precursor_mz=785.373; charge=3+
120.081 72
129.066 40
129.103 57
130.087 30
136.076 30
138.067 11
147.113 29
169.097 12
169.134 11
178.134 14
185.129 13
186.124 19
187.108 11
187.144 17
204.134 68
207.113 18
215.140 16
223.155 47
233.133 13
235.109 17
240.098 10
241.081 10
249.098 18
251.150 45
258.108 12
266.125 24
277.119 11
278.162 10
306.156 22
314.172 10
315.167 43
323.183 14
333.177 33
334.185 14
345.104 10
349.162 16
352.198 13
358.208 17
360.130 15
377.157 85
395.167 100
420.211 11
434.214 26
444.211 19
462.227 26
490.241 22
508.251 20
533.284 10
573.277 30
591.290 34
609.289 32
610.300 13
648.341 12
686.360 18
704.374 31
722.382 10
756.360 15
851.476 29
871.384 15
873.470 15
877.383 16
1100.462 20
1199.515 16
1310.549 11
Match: EQHITIPAHQVNDDFFEEGK
Probability correct: 0.99
Lower-ranked matches: none in contention
Molecular formula: C104H152N28O35; Backbone bonds with an ion: 11 of 19; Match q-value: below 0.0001; Protein match: Glutamine synthetase (glnA, B4EZI4); Protein positions: 29-48
Peak annotations:
  120.08 imm(F)
  129.10 y1-H2O
  130.09 y1-NH3
  147.11 y1
  169.10 internal PA
  186.12 y2-H2O
  187.11 y2-NH3
  187.14 internal IT-CO
  204.13 y2
  215.14 internal IT
  223.16 internal HI-CO
  240.10 b2-H2O
  241.08 b2-NH3
  251.15 internal HI
  258.11 b2
  266.13 internal QH
  277.12 internal FE
  306.16 internal PAH
  315.17 y3-H2O
  333.18 y3
  334.19 internal HIT-H2O
  345.10 internal NDD
  352.20 internal HIT
  377.16 b3-H2O
  395.17 b3
  434.21 internal PAHQ
  444.21 y4-H2O
  490.24 b4-H2O
  508.25 b4
  533.28 internal PAHQV
  591.29 b5-H2O
  704.37 b6-H2O
  722.38 b6
  756.36 y6
  871.38 y7
  1100.46 y9
  1199.52 y10
  1310.55 y11-NH3

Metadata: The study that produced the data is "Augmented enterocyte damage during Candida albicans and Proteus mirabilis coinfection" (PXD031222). The study's record names Candida albicans and Proteus mirabilis HI4320. Experimental condition: strain: HI4320; medium: KBM cell culture medium; treatment: none (unconditioned medium); time: 5 h. The protease here was trypsin. Instrument for these spectra: Q Exactive HF.